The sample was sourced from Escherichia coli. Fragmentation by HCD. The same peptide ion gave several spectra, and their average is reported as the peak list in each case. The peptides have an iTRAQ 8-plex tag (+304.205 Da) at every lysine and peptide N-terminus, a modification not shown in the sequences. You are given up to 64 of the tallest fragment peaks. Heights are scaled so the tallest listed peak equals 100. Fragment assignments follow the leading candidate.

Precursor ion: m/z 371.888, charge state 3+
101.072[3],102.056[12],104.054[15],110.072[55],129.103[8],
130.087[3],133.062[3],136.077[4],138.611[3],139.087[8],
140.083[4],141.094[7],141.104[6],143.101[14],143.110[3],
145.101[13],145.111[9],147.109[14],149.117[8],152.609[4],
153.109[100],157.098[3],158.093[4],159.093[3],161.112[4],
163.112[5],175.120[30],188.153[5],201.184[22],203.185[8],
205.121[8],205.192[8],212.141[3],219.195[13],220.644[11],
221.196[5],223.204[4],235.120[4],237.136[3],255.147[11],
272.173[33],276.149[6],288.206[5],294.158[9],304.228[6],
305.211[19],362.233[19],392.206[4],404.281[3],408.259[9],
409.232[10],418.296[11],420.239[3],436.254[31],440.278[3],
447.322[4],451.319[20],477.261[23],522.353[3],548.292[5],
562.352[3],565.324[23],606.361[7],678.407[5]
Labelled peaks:
* 110.072 = immonium H
* 272.173 = y2
* 436.254 = b1
* 175.120 = y1
* 565.324 = y5
* 305.211 = intact tag
* 104.054 = immonium M
* 255.147 = y2-NH3
* 409.232 = y3
* 294.158 = internal GVH
* 408.259 = a1
* 205.121 = y3 2+
* 606.361 = b3
* 678.407 = y6
* 548.292 = y5-NH3
* 158.093 = y1-NH3
* 392.206 = y3-NH3
First choice: MIGVHPR
Estimated confidence: 0.99
Mods: only the fixed ones; Chemical formula: C42[13C]7H84N15[15N]O11S; Monoisotopic mass: 1112.6431 Da; Explained intensity: 39%; Cleavages seen: 6 of 6; Protein match: Phosphoenolpyruvate synthase (ppsA, P23538); Location: 519-525